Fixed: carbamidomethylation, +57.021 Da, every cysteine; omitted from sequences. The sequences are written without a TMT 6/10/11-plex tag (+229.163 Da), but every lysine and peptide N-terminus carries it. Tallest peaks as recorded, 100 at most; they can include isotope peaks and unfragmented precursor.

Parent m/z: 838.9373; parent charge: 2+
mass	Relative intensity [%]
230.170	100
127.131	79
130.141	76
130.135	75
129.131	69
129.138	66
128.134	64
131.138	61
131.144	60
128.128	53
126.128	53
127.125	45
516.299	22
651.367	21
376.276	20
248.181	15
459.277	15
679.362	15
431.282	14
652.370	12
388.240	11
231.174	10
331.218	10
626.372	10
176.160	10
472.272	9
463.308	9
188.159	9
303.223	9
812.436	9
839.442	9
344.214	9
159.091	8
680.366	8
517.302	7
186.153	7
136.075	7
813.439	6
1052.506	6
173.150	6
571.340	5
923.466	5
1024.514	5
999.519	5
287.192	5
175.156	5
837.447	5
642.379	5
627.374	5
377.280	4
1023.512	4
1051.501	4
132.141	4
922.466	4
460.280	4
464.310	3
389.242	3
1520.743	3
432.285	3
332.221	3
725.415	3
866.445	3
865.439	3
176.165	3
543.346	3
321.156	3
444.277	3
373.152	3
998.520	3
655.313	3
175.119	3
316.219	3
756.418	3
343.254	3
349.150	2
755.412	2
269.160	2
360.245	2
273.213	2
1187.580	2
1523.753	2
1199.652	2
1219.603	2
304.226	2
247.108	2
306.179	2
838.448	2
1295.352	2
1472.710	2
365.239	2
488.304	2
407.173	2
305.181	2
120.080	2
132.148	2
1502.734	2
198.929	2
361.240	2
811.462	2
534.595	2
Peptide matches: {"TGAGYWGEYSK": "99%"}
Mods: only the fixed ones
Molecular formula: C72[13C]8H115N15[15N]2O22
Order not fixed by the main ion series: none
Labelled peaks: y1 = 376.28, y2 = 463.31, y3 = 626.37, y4 = 755.41, y5 = 812.44, y6 = 998.52, b1 = 331.22, b2 = 388.24, b3 = 459.28, b4 = 516.30, b5 = 679.36, b6 = 865.44, b7 = 922.47, b8 = 1051.50, a1 = 303.22, a2 = 360.25, a3 = 431.28, a4 = 488.30, a5 = 651.37, a6 = 837.45, a8 = 1023.51, internal-GAGY = 349.15, internal-WGE = 373.15, internal-GYW = 407.17, Imm-Y = 136.08, Imm-W = 159.09, tag ion = 230.17, reporter = 126.13, reporter = 127.13, reporter = 127.13, reporter = 128.13, reporter = 128.13, reporter = 129.13, reporter = 129.14, reporter = 130.14, reporter = 130.14, reporter = 131.14, reporter = 131.14, reporter isotope = 132.14, reporter isotope = 132.15, tag ion isotope = 231.17, a1 isotope = 304.23, b1 isotope = 332.22, y1 isotope = 377.28, b2 isotope = 389.24, a3 isotope = 432.29, b3 isotope = 460.28, y2 isotope = 464.31, b4 isotope = 517.30, y3 isotope = 627.37, a5 isotope = 652.37, b5 isotope = 680.37, y5 isotope = 813.44, a6 isotope = 838.45, b6 isotope = 866.45

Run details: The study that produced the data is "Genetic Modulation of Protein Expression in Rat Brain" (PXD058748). The sample derives from Rattus norvegicus. Proteins were digested with trypsin. The measurements used Orbitrap Fusion as the mass spectrometer and HCD for fragmentation.